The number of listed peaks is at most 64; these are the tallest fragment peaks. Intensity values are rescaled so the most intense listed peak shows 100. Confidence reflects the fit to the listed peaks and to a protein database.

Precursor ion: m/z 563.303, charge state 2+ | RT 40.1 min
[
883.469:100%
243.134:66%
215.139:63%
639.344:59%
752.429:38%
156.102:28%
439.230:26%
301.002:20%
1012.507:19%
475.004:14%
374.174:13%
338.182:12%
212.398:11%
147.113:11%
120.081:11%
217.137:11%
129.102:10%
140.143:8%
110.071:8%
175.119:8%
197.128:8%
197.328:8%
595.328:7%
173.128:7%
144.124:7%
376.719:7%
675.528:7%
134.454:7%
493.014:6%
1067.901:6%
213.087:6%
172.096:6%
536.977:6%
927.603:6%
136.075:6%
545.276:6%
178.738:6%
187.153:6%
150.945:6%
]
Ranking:
* LEMIK(lac)TYR - 90%
Intensity explained: 63%
Bond coverage: 7 of 7
Peaks accounted for:
imm(Y)	136.075
y1	175.119
a2	215.139
b2	243.134
y2	338.182
b3	374.174
y5++	376.719
y3	439.230
y4	639.344
y5	752.429
y6	883.469
y7	1012.507

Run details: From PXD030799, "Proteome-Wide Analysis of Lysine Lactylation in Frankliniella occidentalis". The origin of the sample is Frankliniella sp. BIOUG14947-G11. The sample: material: whole insect; extract: anti-lactyllysine immunoaffinity enrichment. Cleaved with trypsin. The measurements used Q Exactive HF as the mass spectrometer and HCD for fragmentation.